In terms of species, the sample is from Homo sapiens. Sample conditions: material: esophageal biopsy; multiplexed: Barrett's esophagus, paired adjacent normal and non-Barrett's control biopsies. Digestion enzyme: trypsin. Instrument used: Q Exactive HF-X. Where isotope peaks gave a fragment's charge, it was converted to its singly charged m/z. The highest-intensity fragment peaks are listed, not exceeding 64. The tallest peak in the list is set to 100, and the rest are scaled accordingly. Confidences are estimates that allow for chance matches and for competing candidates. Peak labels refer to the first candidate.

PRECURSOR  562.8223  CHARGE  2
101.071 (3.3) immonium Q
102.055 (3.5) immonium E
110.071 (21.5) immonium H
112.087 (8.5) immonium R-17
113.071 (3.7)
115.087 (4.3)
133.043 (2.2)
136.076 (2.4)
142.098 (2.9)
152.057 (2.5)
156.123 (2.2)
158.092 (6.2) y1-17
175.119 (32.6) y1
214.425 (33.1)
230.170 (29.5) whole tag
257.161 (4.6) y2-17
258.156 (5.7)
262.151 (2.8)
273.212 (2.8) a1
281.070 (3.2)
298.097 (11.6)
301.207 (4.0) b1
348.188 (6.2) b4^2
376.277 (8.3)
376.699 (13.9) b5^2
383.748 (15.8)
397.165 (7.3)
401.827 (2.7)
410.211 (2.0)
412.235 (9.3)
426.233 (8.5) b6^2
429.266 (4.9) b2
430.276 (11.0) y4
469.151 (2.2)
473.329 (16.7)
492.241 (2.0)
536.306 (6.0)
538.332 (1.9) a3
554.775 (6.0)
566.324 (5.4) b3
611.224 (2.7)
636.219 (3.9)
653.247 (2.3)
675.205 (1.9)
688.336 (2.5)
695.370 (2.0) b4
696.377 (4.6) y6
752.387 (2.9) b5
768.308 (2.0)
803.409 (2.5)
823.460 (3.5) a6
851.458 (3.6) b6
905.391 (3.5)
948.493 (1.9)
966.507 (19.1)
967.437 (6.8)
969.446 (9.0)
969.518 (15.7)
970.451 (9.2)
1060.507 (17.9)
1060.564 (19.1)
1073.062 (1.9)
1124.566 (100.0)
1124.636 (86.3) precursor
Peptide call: (+229.16)-AQHEGVVR
Confidence: very strong, 98%
Modified residues: a TMT 6/10/11-plex tag on the N-terminus
Elemental formula: C45[13C]4H82N15[15N]O14
Calculated mass: 1123.6301 Da
Precursor error: -0.0 ppm
Backbone bonds with an ion: 7 of 7
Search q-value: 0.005
Protein: Nuclear receptor corepressor 1 (NCOR1, O75376)
Residues whose order the peaks leave open: none